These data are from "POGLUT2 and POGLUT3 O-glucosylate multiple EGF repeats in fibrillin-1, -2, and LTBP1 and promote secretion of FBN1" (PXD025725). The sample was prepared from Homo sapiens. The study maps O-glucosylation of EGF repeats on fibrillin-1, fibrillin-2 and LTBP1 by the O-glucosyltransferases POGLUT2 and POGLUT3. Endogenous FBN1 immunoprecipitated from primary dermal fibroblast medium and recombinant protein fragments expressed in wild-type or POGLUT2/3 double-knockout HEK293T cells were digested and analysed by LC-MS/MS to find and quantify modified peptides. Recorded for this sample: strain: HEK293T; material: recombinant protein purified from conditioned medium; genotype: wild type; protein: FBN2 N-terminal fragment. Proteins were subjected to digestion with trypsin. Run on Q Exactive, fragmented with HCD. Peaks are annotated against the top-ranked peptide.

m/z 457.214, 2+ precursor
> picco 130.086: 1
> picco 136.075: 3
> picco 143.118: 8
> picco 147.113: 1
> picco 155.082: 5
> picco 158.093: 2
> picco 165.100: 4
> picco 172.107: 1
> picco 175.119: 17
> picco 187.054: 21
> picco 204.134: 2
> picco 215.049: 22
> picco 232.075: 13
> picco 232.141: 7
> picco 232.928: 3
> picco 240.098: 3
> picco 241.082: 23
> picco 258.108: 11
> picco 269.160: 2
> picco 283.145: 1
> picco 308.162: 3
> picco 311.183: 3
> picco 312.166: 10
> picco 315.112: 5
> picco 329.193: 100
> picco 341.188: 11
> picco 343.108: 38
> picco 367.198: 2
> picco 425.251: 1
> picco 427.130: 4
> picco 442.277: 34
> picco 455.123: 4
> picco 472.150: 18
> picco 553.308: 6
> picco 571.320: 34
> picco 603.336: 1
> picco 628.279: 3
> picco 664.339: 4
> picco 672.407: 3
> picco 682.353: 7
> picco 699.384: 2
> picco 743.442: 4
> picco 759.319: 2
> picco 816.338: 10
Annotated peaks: 175.119 y1 +R; 232.141 y2 +G; 329.193 y3 +P; 442.277 y4 +L; 571.320 y5 +E; 699.384 y6 +Q; 215.049 b2 +C(+39.99)A; 343.108 b3 +Q; 472.150 b4 +E; 158.093 y1-NH3; 311.183 y3-H2O; 312.166 y3-NH3; 425.251 y4-NH3; 553.308 y5-H2O; 682.353 y6-NH3; 341.188 y6-H2O++; 455.123 b4-NH3; 187.054 a2; 315.112 a3; 155.082 int PG; 240.098 int QE-H2O; 258.108 int QE
Interpretation: C(+39.99)AQELPGR
Confidence: favoured, 75%